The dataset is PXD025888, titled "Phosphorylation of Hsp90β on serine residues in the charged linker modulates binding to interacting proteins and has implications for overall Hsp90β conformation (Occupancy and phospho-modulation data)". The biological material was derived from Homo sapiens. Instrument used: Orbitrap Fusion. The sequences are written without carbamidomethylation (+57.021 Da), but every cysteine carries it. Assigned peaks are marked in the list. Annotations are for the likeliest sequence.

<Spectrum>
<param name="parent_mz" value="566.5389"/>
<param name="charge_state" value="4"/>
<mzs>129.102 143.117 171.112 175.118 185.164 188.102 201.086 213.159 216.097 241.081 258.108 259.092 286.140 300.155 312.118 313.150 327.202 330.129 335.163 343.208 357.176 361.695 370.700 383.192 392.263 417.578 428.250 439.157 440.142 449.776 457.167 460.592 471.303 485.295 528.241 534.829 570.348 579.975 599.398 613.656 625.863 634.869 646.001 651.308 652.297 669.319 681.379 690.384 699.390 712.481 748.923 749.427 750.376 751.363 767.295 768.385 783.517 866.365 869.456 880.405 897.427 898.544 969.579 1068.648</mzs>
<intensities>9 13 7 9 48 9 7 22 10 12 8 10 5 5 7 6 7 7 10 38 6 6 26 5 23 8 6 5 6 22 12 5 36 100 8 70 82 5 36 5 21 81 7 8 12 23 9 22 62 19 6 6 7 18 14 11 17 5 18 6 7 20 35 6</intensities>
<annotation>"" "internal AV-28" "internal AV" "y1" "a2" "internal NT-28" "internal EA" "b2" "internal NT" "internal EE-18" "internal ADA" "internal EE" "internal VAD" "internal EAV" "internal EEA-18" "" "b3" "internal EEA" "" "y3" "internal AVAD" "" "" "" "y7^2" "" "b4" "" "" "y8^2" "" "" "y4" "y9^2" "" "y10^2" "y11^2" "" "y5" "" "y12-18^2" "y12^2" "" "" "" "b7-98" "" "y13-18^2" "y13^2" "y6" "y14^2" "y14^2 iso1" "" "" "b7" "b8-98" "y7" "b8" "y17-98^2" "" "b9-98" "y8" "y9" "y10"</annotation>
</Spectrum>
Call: VLNTGS(ph)DVEEAVADALKKPAR (prob. 95%)
Modifications: phosphorylation on S6
Chemical formula: C93H160N27O36P
Monoisotopic mass: 2262.1257 Da
Bonds covered: 16 of 20
Species: Homo sapiens
Neutral mass: 2262.126 Da
Stretches of unproven order: V1-L2, G5-D7, P19-A20